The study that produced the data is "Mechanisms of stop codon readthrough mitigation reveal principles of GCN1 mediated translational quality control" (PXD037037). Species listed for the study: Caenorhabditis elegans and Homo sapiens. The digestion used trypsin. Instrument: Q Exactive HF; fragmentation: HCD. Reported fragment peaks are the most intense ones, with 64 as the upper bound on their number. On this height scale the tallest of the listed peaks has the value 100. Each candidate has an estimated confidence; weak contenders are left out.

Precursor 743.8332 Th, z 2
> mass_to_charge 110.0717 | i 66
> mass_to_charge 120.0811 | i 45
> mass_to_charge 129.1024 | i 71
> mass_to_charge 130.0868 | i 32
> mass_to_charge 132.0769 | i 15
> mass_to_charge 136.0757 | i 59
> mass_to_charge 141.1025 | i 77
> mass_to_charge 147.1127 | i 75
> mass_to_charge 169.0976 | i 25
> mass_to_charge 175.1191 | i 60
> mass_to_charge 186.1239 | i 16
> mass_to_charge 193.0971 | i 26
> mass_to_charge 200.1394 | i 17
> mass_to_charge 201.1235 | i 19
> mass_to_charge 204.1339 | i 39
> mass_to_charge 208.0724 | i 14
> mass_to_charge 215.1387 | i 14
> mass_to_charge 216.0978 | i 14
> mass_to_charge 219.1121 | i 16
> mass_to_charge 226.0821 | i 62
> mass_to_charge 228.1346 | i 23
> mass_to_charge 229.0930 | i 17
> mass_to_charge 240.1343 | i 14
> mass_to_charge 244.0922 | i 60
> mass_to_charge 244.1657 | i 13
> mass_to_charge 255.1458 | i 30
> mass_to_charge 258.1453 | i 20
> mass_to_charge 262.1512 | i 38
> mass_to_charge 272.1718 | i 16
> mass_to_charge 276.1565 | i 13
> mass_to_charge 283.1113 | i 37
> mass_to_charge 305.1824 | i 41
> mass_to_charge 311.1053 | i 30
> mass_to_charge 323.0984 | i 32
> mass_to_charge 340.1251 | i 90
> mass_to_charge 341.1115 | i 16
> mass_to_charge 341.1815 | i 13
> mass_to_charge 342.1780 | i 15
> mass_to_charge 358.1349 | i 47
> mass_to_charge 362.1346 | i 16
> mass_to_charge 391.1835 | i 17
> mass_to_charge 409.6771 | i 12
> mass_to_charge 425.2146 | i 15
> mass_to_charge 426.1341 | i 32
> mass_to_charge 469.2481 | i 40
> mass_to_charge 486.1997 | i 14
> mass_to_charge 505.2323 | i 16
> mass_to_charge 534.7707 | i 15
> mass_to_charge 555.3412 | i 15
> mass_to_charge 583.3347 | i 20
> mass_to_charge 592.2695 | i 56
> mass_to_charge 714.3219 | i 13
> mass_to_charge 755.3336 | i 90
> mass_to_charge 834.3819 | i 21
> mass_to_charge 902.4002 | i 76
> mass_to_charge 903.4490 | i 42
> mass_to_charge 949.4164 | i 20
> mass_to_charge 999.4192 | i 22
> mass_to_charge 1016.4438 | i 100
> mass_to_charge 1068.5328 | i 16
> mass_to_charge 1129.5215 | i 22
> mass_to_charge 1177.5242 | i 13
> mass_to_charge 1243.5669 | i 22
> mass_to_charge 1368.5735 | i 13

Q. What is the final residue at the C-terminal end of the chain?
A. R = arginine.

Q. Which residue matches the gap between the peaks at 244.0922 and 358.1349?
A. Taking the difference yields 114.0427, in agreement with asparagine (N), residue mass 114.0429.

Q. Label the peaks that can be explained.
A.
imm(F)	120.0811
imm(Y)	136.0757
y1	175.1191
NL-CO internal	200.1394
a2	216.0978
b2-H2O	226.0821
NL internal	228.1346
NN internal	229.0930
b2	244.0922
y2	262.1512
b3-H2O	340.1251
b3-NH3	341.1115
NNL internal	342.1780
b3	358.1349
y4	505.2323
y5	592.2695
b6-H2O	714.3219
y6	755.3336
y7	902.4002
y8-NH3	999.4192
y8	1016.4438
y9	1129.5215
y10	1243.5669

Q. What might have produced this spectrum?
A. ENNLNFYSNESR, 99%